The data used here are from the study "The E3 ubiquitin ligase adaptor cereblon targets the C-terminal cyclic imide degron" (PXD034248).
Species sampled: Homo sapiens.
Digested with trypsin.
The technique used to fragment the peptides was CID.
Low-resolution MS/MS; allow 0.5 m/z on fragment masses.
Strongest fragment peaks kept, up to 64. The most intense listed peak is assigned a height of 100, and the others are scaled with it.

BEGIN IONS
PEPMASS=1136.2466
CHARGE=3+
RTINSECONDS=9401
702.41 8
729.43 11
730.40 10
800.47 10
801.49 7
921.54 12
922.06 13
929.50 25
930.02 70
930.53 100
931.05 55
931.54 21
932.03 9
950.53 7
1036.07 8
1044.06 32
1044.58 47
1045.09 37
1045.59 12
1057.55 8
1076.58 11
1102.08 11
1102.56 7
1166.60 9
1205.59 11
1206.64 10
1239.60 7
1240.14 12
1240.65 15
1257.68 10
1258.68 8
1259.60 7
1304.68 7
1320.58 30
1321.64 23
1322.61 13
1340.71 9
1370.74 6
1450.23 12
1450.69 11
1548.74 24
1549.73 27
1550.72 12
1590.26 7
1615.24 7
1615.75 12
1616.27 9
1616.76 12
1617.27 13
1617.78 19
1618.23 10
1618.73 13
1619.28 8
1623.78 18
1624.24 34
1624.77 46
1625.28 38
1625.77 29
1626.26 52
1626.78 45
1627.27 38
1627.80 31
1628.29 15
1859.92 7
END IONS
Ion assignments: 930.02 -> y17++, 1044.06 -> y19++, 1320.58 -> b9, 1549.73 -> b11 isotope, 929.50 -> b6, 1548.74 -> b11, 1321.64 -> b9 isotope, 1617.78 -> b12-H2O, 1617.27 -> b27++, 729.43 -> b4, 1205.59 -> b8, 1076.58 -> b7, 800.47 -> b5, 1257.68 -> y11-NH3, 1206.64 -> b8 isotope, 702.41 -> y6, 1057.55 -> y9-NH3, 1258.68 -> y11-NH3 isotope, 1239.60 -> y22++, 801.49 -> b5 isotope, 1370.74 -> y12-NH3
Call: [+304.2071]-GFGYAEFEDLDSLLSALSLNEESLGNRR
Assignment confidence: 90%
Formula: C143[13C]7H233N37[15N]2O51
Share of listed intensity explained: 29%
Cleavages seen: 9 of 27
Taxon: Homo sapiens